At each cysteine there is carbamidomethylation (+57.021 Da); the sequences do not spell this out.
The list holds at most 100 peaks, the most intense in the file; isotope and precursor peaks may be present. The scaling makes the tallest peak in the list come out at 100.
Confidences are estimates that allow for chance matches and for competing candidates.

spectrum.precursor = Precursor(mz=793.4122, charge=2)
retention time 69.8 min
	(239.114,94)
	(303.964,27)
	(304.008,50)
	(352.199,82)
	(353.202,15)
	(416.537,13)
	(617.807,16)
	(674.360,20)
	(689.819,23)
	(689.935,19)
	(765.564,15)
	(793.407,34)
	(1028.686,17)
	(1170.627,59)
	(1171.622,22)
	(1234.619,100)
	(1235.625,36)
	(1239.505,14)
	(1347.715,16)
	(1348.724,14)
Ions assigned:
1234.619 y11
617.807 y11++
1347.715 y12 +L
674.360 y12++
239.114 b2 +TH
352.199 b3 +L
1170.627 y11-CH4SO
793.407 precursor++
353.202 b3 isotope
1171.622 y11-CH4SO isotope
1235.625 y11 isotope
1348.724 y12 isotope
Best hit: THLPGFIQM[+15.9949]AGELR 60%

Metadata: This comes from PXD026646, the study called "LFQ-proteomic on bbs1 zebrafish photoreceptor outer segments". The biological source of the sample is Danio rerio. The sample: material: photoreceptor outer segments (retina); genotype: wild type sibling; time: adult, 5 months; extract: sucrose gradient enriched outer segments. Enzymatic digestion was performed using trypsin. For these measurements the instrument was Q Exactive HF and fragmentation was done by HCD.